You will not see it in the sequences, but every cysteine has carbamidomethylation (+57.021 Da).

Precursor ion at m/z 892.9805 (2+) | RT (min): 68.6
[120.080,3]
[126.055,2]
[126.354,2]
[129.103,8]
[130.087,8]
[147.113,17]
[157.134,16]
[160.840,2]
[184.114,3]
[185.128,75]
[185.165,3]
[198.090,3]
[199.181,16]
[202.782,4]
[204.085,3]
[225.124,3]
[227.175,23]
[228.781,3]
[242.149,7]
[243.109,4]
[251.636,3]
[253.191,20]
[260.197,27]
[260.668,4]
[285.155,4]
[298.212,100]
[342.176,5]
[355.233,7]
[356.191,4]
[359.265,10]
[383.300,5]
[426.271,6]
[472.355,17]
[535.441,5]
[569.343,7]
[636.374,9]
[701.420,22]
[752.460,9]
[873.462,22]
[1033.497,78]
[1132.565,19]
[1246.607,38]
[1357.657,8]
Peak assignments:
m/z 147.113: y1 +K
m/z 260.197: y2 +I
m/z 359.265: y3 +V
m/z 701.420: y6 +NDL
m/z 873.462: y8 +GD
m/z 1033.497: y9 +C
m/z 1132.565: y10 +V
m/z 1246.607: y11 +N
m/z 185.128: b2 +AL
m/z 298.212: b3 +L
m/z 752.460: b7
m/z 129.103: y1-H2O
m/z 130.087: y1-NH3
m/z 636.374: b6-NH3
m/z 157.134: a2
m/z 199.181: internal LL-CO
m/z 227.175: internal LL
m/z 242.149: internal LQ
m/z 243.109: internal QN
m/z 342.176: internal QNV
m/z 355.233: internal LLQ
m/z 356.191: internal LQN
ID: ALLLQNVCGDNDLVIK [99%]
Mods: only the fixed ones; Chemical formula: C77H133N21O25S; Monoisotopic mass: 1783.9502 Da; Cleavages seen: 10 of 15; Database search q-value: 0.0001; From protein: Succinate--CoA ligase [ADP-forming] subunit beta, mitochondrial (PF3D7_1431600, Q8ILE9); Location: 84-99; Organism: Plasmodium falciparum; Measured neutral mass: 1783.946 Da; Residues whose order the peaks leave open: A1-L2, L4-Q5, G9-D10, N11-L13

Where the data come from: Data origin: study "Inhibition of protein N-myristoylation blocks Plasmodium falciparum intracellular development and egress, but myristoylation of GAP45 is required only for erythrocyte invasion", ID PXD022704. Source organism: Plasmodium falciparum 3D7. Sample conditions: strain: 3D7; material: schizont-stage parasites (saponin-lysed infected erythrocytes); treatment: vehicle (DMSO); time: 11 hours labelling, 34 to 45 hours post-invasion; medium: RPMI 1640 with Albumax II; extract: YnMyr-labelled proteins, neutravidin enriched. The sample was digested using trypsin. Run on Q Exactive.